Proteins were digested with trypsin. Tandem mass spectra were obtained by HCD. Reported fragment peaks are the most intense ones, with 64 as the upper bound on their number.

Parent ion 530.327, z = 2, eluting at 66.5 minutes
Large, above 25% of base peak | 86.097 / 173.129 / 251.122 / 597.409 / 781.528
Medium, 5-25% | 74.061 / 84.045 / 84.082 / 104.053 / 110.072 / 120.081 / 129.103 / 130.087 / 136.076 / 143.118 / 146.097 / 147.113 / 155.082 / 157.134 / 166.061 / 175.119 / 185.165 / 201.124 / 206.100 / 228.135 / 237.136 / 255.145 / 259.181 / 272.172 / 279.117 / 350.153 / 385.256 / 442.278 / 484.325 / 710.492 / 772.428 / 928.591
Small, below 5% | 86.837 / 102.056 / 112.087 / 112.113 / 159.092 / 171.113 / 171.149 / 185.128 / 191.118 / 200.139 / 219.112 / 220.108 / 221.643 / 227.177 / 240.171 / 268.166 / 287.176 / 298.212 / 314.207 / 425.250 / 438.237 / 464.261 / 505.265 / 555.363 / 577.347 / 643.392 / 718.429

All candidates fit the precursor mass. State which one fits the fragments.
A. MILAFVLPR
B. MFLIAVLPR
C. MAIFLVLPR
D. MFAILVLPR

The answer is D. Matched fragment ions of the b and y series: 5 for A, 8 for B, 6 for C and 10 for D.

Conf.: fairly high, 90%
Fragment assignments: imm L/I (86.097), a2 (251.122), y7 (781.528), y5 (597.409), imm F (120.081), imm M (104.053), b2 (279.117), b3 (350.153), y4 (484.325), y6 (710.492), y1 (175.119), y2-NH3 (255.145), y2 (272.172), y3 (385.256), int AI-CO (157.134), y8 (928.591), int AIL (298.212), int FA (219.112), int FA-CO (191.118), imm R-NH3 (112.087), int AI (185.128), int IL (227.177)